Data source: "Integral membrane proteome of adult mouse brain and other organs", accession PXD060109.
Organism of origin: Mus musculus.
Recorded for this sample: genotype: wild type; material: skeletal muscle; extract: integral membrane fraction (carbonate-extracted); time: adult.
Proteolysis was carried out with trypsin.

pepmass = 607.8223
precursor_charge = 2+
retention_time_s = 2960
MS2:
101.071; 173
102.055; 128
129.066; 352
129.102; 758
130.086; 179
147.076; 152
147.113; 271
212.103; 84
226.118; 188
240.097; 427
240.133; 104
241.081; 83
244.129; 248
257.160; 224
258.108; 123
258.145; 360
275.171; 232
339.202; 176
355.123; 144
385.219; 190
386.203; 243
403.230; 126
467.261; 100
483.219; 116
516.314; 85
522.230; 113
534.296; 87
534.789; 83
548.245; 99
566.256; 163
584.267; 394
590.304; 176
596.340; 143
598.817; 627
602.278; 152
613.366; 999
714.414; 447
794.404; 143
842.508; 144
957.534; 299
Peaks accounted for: 147.11 (y1), 275.17 (y2), 403.23 (y3), 516.31 (y4), 613.37 (y5), 714.41 (y6), 842.51 (y7), 957.53 (y8), 258.11 (b2), 602.28 (b5), 129.10 (y1-H2O), 130.09 (y1-NH3), 257.16 (y2-H2O), 258.15 (y2-NH3), 385.22 (y3-H2O), 386.20 (y3-NH3), 596.34 (y5-NH3), 534.30 (y9-H2O(2+)), 534.79 (y9-NH3(2+)), 240.10 (b2-H2O), 241.08 (b2-NH3), 355.12 (b3-H2O), 483.22 (b4-H2O), 584.27 (b5-H2O), 794.40 (b7-H2O), 102.06 (a1), 598.82 (parent-H2O(2+)), 244.13 (int. DK), 339.20 (int. PLQ), 467.26 (int. PLQQ), 101.07 (immonium Q)
Peptide matches: {"EQDKTPLQQK": "very strong"}
Chemical formula: C51H87N15O19 | Error: -0.2 ppm | Intensity explained: 85% | Protein: Sarcoplasmic/endoplasmic reticulum calcium ATPase 1 (Atp2a1, Q8R429) | Position in protein: 243-252 | Residues whose order the peaks leave open: E1-Q2